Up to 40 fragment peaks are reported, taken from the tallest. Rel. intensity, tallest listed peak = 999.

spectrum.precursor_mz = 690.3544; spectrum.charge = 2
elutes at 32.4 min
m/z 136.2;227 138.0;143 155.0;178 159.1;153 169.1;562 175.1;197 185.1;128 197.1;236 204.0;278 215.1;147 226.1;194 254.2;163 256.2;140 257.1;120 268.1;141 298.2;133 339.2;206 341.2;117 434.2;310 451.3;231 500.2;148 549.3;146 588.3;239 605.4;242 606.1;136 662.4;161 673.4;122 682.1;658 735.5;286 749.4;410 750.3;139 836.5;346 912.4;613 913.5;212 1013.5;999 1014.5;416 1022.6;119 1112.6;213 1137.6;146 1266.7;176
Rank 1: IGPVTYSLDGCVR, probability 99%
PTMs: none; Chemical formula: C60H98N16O19S; Calculated monoisotopic mass: 1378.6915 Da; Error: +2.0 ppm; Intensity explained: 52%; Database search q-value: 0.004; Protein: Laminin subunit alpha-2 (Lama2, Q60675); Protein positions: 2895-2907; Species: Mus musculus; Order taken from the database: G10-V12
Fragment ions:
1013.5	y9
912.4	y8
1014.5	y9 isotope
749.4	y7
434.2	y4
605.4	y11 2+
451.3	b5-NH3
136.2	immonium Y
1112.6	y10
913.5	y8 isotope
339.2	a4
175.1	y1
1266.7	y12
662.4	y6
549.3	y5
268.1	b3
256.2	y2-H2O
750.3	y7 isotope

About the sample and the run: Source organism: Mus musculus. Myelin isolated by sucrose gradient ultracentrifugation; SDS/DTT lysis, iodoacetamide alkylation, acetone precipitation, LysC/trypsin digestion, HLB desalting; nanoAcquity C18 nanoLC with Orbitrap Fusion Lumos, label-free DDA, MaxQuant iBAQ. Sample conditions: strain: C57BL/6J; material: sciatic nerve myelin fraction (pooled nerves); extract: myelin isolated by sucrose gradient ultracentrifugation. The protein sample was treated with trypsin for digestion. Tandem mass spectra were obtained on Orbitrap Fusion Lumos by means of HCD fragmentation. The fragment scans are low resolution (about ±0.5 m/z).